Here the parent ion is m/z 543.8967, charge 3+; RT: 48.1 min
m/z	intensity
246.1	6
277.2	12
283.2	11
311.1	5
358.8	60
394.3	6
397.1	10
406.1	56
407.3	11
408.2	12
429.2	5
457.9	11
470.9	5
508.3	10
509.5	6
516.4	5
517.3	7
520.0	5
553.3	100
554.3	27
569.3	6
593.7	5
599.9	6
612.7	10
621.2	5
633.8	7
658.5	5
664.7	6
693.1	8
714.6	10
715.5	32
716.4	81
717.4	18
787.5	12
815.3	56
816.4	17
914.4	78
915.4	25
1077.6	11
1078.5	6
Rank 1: SLTSEDSAVYFC[Carbamidomethyl]AR plus an aluminium ion in place of three protons (+23.958 Da), site not determined
Confidence: 0.90
Neutral mass: 1628.668 Da
Ion assignments:
246.1	6	y2
277.2	12	y4++
283.2	11	n/a
311.1	5	n/a
358.8	60	y5++
394.3	6	n/a
397.1	10	n/a
406.1	56	y3
407.3	11	y3 isotope
408.2	12	b8++ or y6++
429.2	5	n/a
457.9	11	b9++
470.9	5	n/a
508.3	10	n/a
509.5	6	n/a
516.4	5	n/a
517.3	7	n/a
520.0	5	n/a
553.3	100	y4
554.3	27	y4 isotope
569.3	6	n/a
593.7	5	n/a
599.9	6	n/a
612.7	10	n/a
621.2	5	y10++
633.8	7	n/a
658.5	5	n/a
664.7	6	y11++
693.1	8	b12++
714.6	10	n/a
715.5	32	y12++
716.4	81	y5
717.4	18	y5 isotope
787.5	12	n/a
815.3	56	b8 or y6
816.4	17	n/a
914.4	78	b9
915.4	25	b9 isotope
1077.6	11	b10
1078.5	6	b10 isotope

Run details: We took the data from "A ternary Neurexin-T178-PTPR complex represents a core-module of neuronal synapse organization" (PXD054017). Species listed for the study: Mus musculus and Rattus norvegicus. The sample: material: brain membrane fraction; genotype: HA-CBLN1 knock-in; treatment: affinity purification with anti-HA-CBLN1; method: Orbitrap Elite, CID top10. Proteins were cut into peptides with trypsin. Low-resolution MS/MS; allow 0.5 m/z on fragment masses.